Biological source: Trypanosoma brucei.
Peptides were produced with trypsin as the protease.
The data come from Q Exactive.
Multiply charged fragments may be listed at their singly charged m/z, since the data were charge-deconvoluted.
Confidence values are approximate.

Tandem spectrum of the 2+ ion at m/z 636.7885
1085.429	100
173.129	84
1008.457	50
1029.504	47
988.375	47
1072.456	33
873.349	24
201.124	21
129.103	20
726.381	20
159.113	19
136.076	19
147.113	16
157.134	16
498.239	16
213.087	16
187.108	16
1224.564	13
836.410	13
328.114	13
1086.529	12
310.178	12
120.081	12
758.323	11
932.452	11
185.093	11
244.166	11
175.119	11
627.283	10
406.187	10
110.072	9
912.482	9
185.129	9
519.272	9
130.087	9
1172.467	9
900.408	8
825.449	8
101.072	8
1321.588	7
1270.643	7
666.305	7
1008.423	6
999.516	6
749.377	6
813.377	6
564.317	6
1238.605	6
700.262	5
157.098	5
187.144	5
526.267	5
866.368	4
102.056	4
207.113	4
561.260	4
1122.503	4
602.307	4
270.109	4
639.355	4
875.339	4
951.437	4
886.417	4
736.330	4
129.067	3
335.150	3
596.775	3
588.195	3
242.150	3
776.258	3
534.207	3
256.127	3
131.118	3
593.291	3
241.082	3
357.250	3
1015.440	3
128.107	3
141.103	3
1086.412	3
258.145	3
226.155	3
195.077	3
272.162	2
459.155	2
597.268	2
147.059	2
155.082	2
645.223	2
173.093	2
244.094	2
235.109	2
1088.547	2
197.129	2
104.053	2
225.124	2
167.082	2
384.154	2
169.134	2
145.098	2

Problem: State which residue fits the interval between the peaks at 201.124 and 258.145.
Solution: Spacing 57.021 -> glycine (G), residue mass 57.021.

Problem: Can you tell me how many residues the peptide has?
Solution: The peptide is 11 residues long.

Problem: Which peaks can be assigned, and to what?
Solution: 175.119 is y1 +R, 335.150 is y2 +C[+57.0215], 406.187 is y3 +A, 519.272 is y4 +I, 666.305 is y5 +M[+15.9949], 813.377 is y6 +F, 900.408 is y7 +S, 1015.440 is y8 +D, 1072.456 is y9 +G, 201.124 is b2 +TV, 258.145 is b3 +G, 602.307 is y5-CH4SO, 749.377 is y6-CH4SO, 836.410 is y7-CH4SO, 951.437 is y8-CH4SO, 1008.457 is y9-CH4SO, 173.129 is a2, 104.053 is immonium M, 120.081 is immonium F

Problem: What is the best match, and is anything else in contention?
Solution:
* TVGDSFM[+15.9949]IAC[+57.0215]R, 99%